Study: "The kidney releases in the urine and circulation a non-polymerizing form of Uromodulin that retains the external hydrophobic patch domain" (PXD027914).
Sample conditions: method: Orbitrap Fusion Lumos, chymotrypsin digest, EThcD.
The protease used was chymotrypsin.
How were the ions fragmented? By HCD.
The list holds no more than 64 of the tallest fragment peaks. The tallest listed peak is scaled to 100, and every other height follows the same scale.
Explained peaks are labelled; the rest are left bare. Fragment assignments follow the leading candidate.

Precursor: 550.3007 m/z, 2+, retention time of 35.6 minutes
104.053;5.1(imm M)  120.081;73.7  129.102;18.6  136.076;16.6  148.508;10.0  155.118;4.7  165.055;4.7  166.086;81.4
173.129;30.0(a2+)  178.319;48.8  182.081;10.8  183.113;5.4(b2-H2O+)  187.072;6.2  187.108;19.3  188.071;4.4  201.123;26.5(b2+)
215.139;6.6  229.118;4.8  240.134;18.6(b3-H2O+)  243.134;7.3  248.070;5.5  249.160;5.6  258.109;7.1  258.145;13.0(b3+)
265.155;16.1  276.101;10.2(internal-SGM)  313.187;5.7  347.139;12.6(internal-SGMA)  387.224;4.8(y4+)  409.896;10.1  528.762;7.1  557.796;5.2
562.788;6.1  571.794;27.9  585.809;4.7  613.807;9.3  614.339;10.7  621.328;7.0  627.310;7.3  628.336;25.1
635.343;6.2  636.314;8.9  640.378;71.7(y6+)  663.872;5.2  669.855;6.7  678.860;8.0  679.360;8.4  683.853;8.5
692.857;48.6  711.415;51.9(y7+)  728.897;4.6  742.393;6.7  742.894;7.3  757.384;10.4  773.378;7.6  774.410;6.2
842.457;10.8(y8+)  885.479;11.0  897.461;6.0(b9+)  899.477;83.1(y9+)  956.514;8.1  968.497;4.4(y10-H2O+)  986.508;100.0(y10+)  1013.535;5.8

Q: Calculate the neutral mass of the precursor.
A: It is 1098.587 Da, since (m/z − 1.00728) × 2 gives that value.

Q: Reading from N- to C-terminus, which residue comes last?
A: A (alanine).

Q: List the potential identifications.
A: ISGMAPRPSLA (0.99)